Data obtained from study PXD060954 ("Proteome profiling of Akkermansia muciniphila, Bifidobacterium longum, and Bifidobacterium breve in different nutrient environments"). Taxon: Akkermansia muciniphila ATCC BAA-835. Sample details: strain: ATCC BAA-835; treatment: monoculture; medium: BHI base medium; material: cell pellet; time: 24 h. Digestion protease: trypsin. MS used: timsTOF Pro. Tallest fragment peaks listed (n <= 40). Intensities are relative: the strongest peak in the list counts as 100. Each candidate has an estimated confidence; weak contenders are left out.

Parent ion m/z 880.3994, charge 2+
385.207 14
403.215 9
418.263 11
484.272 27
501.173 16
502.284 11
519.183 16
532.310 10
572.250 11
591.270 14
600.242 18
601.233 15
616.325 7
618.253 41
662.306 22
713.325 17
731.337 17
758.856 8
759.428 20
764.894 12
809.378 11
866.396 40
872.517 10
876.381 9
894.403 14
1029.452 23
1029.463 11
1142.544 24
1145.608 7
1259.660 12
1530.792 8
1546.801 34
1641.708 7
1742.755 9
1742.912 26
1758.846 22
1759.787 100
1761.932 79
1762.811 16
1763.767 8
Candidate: ENM(ox)QVLYGFATDAER
Confidence: 99%
Next best: none
Mods: oxidation on M3
Chemical formula: C75H114N20O27S
Error: -2.3 ppm
Share of listed intensity explained: 50%
Cleavages seen: 8 of 14
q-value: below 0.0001
Protein match: Holliday junction branch migration complex subunit RuvA (ruvA, B2UKW6)
Location: 79-93
Organism: Akkermansia muciniphila
Observed mass: 1758.784 Da
Fragment ions:
* 501.173 = b4-H2O
* 519.183 = b4
* 591.270 = y5
* 600.242 = b5-H2O
* 601.233 = b5-NH3
* 618.253 = b5
* 662.306 = y6
* 713.325 = b6-H2O
* 731.337 = b6
* 758.856 = y13²⁺
* 809.378 = y7
* 866.396 = y8
* 876.381 = b7-H2O
* 894.403 = b7
* 1029.463 = y9
* 1142.544 = y10
* 1759.787 = parent
Likely interfering peptide: TITSVNGSELNLNTGLK, charge 2, m/z 880.97; its peaks: b4 403.215, y4 418.263, b5 502.284, y5 532.310, b6 616.325, y7 759.428, y8 872.517, y11 1145.608, y12 1259.660, y15 1546.801